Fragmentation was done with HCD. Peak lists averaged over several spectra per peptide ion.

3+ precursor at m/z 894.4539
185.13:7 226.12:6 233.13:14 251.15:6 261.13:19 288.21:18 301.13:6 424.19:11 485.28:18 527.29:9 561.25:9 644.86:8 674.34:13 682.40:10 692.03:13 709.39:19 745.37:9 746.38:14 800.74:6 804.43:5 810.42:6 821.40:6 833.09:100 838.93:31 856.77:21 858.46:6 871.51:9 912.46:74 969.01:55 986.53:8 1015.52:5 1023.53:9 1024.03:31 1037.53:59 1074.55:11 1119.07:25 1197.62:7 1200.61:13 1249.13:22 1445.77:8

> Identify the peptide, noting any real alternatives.
IAPYYHLFGSDELSQRAPVFQSR, probability 99%

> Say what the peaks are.
185.13 -> b2, 233.13 -> internal PY-28, 251.15 -> internal HL, 261.13 -> internal PY, 301.13 -> internal YH, 424.19 -> internal PYY, 561.25 -> internal PYYH, 644.86 -> y11^2+, 674.34 -> internal PYYHL, 709.39 -> y12^2+, 745.37 -> b6, 800.74 -> y20^3+, 810.42 -> y14^2+, 821.40 -> internal PYYHLF, 833.09 -> y21^3+, 838.93 -> y15^2+, 856.77 -> y22^3+, 858.46 -> b7, 912.46 -> y16^2+, 969.01 -> y17^2+, 1037.53 -> y18^2+, 1119.07 -> y19^2+, 1200.61 -> y20^2+, 1249.13 -> y21^2+